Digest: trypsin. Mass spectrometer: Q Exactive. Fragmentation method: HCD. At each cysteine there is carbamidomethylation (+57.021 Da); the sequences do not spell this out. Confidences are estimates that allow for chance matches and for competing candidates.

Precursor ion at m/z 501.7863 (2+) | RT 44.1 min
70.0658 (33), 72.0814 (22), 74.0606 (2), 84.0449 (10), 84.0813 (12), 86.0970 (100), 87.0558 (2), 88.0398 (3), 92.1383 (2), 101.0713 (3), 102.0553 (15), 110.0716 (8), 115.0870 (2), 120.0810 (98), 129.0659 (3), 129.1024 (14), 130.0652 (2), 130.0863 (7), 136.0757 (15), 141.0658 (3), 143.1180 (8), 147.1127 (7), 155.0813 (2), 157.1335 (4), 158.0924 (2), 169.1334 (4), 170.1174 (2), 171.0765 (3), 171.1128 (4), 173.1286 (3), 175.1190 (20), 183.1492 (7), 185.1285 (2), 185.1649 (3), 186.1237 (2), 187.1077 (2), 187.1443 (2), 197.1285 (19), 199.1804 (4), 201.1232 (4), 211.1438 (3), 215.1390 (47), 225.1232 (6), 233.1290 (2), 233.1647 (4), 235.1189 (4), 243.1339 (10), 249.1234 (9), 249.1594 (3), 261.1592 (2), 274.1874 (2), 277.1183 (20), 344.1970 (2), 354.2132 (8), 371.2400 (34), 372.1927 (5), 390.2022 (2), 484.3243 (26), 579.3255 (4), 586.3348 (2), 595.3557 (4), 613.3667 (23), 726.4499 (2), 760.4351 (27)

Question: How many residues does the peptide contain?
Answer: It contains 8 residues.

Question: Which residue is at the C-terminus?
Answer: R, arginine.

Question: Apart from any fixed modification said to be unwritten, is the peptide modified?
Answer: None to report.

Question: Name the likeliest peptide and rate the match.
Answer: ELFELPVR
Estimated confidence: confident
Runners-up: none close

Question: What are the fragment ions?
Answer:
y1: 175.1190
y2: 274.1874
y3: 371.2400
y4: 484.3243
y5: 613.3667
y6: 760.4351
b2: 243.1339
b3: 390.2022
y1-17: 158.0924
y3-17: 354.2132
y5-18: 595.3557
b2-18: 225.1232
b3-18: 372.1927
a1: 102.0553
a2: 215.1390
PV-28 internal: 169.1334
LP-28 internal: 183.1492
PV internal: 197.1285
LP internal: 211.1438
LF-28 internal: 233.1647
FE-28 internal: 249.1234
LF internal: 261.1592
FE internal: 277.1183
imm P: 70.0658
imm V: 72.0814
imm E-18: 84.0449
imm L/I: 86.0970
imm F: 120.0810

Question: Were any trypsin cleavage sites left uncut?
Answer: No site was missed.

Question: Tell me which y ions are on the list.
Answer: y1, y2, y3, y4, y5 and y6.

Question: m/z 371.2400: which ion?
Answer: Ion: y3. m/z: 371.2400. Corresponds to the last 3 residues (PVR), charge 1+.

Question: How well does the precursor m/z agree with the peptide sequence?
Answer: Error in ppm: +3.5 (calculated m/z 501.7846).